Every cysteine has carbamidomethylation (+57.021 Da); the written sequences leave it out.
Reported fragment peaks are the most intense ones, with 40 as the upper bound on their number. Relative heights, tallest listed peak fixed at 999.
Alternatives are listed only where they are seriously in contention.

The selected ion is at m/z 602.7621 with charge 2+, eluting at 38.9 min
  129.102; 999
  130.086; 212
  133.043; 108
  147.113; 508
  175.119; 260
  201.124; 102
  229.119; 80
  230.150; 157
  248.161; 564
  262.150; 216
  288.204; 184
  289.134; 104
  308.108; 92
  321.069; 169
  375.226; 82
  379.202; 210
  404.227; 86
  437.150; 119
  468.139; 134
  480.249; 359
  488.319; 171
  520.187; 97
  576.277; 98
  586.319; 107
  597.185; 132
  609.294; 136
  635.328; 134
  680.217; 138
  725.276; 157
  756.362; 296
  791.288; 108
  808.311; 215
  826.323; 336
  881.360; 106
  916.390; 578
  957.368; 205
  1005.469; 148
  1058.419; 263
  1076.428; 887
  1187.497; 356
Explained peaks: 129.102 -> y1-H2O | 130.086 -> y1-NH3 | 133.043 -> immonium C(cam) | 147.113 -> y1 | 230.150 -> y2-H2O | 248.161 -> y2 | 289.134 -> b2 | 308.108 -> internal CF | 321.069 -> internal CC | 379.202 -> y3 | 437.150 -> internal CFE | 468.139 -> internal CCF | 480.249 -> y4 | 597.185 -> internal CCFE | 609.294 -> y5 | 725.276 -> b5 | 756.362 -> y6 | 808.311 -> b6-H2O | 826.323 -> b6 | 916.390 -> y7 | 957.368 -> b7 | 1058.419 -> b8 | 1076.428 -> y8
Call: KCCFETMTK 0.99
Matched intensity: 74% | Bonds covered: 8 of 8 | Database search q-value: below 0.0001 | Residues whose order the peaks leave open: none

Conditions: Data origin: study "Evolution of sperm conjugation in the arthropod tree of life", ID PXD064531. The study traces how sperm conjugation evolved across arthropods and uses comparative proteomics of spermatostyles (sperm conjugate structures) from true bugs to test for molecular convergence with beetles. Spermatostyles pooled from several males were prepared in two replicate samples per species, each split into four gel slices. Conditions of this sample: organism: Cuerna striata; material: spermatostyles (pooled from several males); extract: SDS-PAGE gel slice, in-gel tryptic digest; fraction: gel slice 2. Proteolytic enzyme: trypsin. Measured on Orbitrap Fusion Lumos.